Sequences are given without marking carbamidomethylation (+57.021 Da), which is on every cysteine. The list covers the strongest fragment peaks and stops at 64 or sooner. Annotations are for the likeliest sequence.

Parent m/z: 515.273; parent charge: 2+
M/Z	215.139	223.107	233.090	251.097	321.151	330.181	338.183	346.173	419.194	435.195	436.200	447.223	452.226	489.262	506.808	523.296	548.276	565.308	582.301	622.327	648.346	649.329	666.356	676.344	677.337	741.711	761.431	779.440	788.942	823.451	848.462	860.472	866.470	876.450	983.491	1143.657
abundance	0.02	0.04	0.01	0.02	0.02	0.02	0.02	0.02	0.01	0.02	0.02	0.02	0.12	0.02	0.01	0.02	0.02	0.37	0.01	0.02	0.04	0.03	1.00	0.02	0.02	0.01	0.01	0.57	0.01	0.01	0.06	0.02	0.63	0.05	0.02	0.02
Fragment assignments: 338.183 is y2 +YR | 452.226 is y3 +N | 565.308 is y4 +I | 666.356 is y5 +T | 779.440 is y6 +I | 866.470 is y7 +S | 321.151 is y2-NH3 | 435.195 is y3-NH3 | 548.276 is y4-NH3 | 648.346 is y5-H2O | 649.329 is y5-NH3 | 761.431 is y6-H2O | 848.462 is y7-H2O | 233.090 is b2-H2O | 346.173 is b3-H2O | 447.223 is b4-H2O | 223.107 is a2 | 215.139 is int IT
Rank 1: YSITINYR
Estimated confidence: near certain
Elemental formula: C47H72N12O14
Explained intensity: 90%
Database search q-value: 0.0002
Protein: 26S proteasome non-ATPase regulatory subunit 14 (Psmd14, O35593)
Position in protein: 201-208
Order not fixed by the main ion series: Y7-R8

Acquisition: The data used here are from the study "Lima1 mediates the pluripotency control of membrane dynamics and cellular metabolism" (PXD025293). The sample under study is from Mus musculus. Sample conditions: treatment: proximity-dependent biotinylation of Lima1 interactors; extract: anti-biotin antibody enrichment of biotinylated peptides. For digestion, trypsin was used. What were the spectra measured on? timsTOF Pro. Processing: isotope clusters collapsed and converted to charge 1; other peaks left as measured.